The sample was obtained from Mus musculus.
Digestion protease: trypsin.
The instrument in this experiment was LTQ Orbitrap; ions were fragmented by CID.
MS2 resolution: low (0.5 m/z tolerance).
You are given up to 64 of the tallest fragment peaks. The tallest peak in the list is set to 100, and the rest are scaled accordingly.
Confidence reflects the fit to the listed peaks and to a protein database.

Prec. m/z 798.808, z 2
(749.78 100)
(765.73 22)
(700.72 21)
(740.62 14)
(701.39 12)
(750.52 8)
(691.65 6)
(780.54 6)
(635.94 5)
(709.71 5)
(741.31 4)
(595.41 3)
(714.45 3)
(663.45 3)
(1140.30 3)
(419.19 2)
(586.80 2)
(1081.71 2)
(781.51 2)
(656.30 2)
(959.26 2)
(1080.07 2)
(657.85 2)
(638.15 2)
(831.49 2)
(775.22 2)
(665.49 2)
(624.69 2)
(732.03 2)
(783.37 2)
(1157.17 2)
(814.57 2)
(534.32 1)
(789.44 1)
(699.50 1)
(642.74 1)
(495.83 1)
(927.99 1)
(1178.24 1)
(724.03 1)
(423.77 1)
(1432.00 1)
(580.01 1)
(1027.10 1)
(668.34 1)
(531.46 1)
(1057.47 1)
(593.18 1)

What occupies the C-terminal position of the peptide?
K = lysine.

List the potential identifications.
VELS(ph)ES(ph)EEDKGSK
Match confidence: secure

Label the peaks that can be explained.
  419.19 y4
  635.94 y11-H3PO4++
  663.45 y6
  700.72 y12-H3PO4++
  740.62 y12-H2O++ or y12-NH3++
  749.78 prec-H3PO4++
  959.26 y8
  1080.07 b9-H3PO4

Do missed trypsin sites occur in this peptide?
Yes, 1: after K10.

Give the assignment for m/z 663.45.
m/z 663.45 corresponds to y6, i.e. the last 6 residues (EDKGSK), charge 1+.

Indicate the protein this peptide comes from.
Serine/arginine repetitive matrix protein 1 (Srrm1, Q52KI8), residues 458 to 470.

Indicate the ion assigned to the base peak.
Ion prec-H3PO4++ is the peak at m/z 749.78: the whole peptide after loss of phosphoric acid.